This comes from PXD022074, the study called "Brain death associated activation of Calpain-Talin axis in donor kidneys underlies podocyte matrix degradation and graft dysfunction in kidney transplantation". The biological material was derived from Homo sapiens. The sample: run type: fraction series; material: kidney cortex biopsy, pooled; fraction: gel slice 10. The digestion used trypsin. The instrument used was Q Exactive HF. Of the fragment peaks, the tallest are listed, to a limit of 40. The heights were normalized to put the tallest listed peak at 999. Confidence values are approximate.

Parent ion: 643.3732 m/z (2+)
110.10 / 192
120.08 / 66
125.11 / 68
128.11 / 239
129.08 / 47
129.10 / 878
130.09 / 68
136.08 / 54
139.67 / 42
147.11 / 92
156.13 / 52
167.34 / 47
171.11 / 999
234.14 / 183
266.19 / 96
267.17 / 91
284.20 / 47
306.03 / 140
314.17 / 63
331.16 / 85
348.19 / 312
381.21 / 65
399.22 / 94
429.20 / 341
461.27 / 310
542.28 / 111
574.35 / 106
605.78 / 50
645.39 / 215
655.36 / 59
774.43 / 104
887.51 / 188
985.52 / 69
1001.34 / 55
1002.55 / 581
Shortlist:
1. GIIDELQ[+0.9840]GKALK, 85%
2. something unlisted, 15%
Elemental formula: C57H100N14O19; Monoisotopic mass: 1284.7289 Da; Cleavages seen: 5 of 11; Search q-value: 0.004; Taxon: Homo sapiens; Residues whose order the peaks leave open: G1-I2, E5-L6, Q7-L11
Assigned peaks:
110.10 / 192 ?
120.08 / 66 ?
125.11 / 68 ?
128.11 / 239 ?
129.08 / 47 ?
129.10 / 878 y1-H2O
130.09 / 68 y1-NH3
136.08 / 54 ?
139.67 / 42 ?
147.11 / 92 y1
156.13 / 52 ?
167.34 / 47 ?
171.11 / 999 b2
234.14 / 183 ?
266.19 / 96 b3-H2O
267.17 / 91 ?
284.20 / 47 b3
306.03 / 140 ?
314.17 / 63 ?
331.16 / 85 ?
348.19 / 312 ?
381.21 / 65 b4-H2O
399.22 / 94 b4
429.20 / 341 int(ELQ[+0.9840]G)
461.27 / 310 ?
542.28 / 111 ?
574.35 / 106 ?
605.78 / 50 ?
645.39 / 215 y6
655.36 / 59 ?
774.43 / 104 ?
887.51 / 188 ?
985.52 / 69 y9-NH3
1001.34 / 55 ?
1002.55 / 581 y9